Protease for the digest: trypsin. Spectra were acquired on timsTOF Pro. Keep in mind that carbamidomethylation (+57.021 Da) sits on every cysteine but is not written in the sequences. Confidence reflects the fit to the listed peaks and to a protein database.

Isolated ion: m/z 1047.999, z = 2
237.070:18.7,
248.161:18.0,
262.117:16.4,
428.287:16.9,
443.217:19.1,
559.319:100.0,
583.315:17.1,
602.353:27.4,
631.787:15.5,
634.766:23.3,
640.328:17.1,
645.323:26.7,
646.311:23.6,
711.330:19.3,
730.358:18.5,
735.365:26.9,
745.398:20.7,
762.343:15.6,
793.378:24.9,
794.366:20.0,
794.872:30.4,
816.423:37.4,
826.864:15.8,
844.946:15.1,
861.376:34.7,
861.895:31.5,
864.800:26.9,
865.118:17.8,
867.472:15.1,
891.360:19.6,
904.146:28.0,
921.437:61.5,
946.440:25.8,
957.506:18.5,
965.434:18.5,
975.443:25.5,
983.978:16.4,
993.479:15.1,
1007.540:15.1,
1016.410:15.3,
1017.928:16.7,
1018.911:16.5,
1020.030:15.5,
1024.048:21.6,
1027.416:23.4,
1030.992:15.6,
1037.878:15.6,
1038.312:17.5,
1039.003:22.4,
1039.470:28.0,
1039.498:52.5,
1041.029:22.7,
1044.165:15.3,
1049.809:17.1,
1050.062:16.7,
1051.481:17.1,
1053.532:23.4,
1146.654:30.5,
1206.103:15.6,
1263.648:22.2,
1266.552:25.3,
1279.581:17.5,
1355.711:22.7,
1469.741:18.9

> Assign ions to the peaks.
ion	m/z
y_5	559.319
y_7 +AD	745.398
y_8 +A	816.423
y_14^2	794.366
b_3 +GFG	262.117
b_6 +FVH	645.323
b_8 +FE	921.437
b_11 +TQE	1279.581
b_13^2 +AA	711.330
b_16^2 +DNA	861.376
b_11-NH3^2	631.787
parent-H2O^2	1039.003
parent-NH3^2	1039.498
y_14^2 13C	794.872

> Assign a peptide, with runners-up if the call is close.
- GFGFVHFETQEAADNAINK	high, 99%

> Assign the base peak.
What appears at m/z 559.319 is y_5, namely the last 5 residues (NAINK), charge 1+.

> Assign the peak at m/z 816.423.
At m/z 816.423 the ion is y_8, which denotes the last 8 residues (AADNAINK), charge 1+.

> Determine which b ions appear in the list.
b3, b6, b8, b11, b13 and b16.

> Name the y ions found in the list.
y5, y7, y8 and y14.